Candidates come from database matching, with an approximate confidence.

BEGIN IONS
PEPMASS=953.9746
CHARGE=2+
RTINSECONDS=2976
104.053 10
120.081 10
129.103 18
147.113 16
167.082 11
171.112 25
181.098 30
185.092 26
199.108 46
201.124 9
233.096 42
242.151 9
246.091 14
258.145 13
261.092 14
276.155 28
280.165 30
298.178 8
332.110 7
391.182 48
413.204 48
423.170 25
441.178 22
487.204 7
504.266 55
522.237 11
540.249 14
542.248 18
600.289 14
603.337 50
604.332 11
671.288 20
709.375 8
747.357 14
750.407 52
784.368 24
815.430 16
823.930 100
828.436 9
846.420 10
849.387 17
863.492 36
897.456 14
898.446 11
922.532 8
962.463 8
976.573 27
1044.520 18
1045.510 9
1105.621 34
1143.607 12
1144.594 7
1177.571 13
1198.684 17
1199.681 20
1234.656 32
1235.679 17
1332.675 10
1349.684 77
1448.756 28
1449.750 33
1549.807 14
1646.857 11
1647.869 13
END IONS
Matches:
  EMPTVDEELLFVIDEK [high]
Mods: none
Formula: C85H135N17O30S
Precursor error: +3.4 ppm
Share of listed intensity explained: 75%
Backbone bonds with an ion: 14 of 15
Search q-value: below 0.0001
Neutral mass: 1905.935 Da
Peaks accounted for: 147.113 = y(1), 276.155 = y(2), 391.182 = y(3), 504.266 = y(4), 603.337 = y(5), 750.407 = y(6), 863.492 = y(7), 976.573 = y(8), 1105.621 = y(9), 1234.656 = y(10), 1349.684 = y(11), 1448.756 = y(12), 1549.807 = y(13), 1646.857 = y(14), 823.930 = y(14) 2+, 261.092 = b(2), 129.103 = y(1)-H2O, 258.145 = y(2)-H2O, 1332.675 = y(11)-NH3, 815.430 = y(14)-NH3 2+, 441.178 = b(4)-H2O, 540.249 = b(5)-H2O, 233.096 = a(2), 171.112 = internal PT-CO, 181.098 = internal PT-H2O, 199.108 = internal PT, 201.124 = internal TV, 280.165 = internal PTV-H2O, 298.178 = internal PTV, 413.204 = internal PTVD, 487.204 = internal DEEL, 542.248 = internal PTVDE, 671.288 = internal PTVDEE, 104.053 = imm M, 120.081 = imm F, 1449.750 = y(12) iso1, 1647.869 = y(14) iso1

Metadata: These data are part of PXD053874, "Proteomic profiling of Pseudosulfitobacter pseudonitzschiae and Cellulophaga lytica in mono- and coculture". Species listed for the study: Cellulophaga lytica and Pseudosulfitobacter pseudonitzschiae. Conditions of this sample: material: cells from agar colonies; medium: RMAR agar (1.2% agar). Digestion of the proteins employed trypsin. The measurements used Orbitrap Exploris 480 as the mass spectrometer and HCD for fragmentation.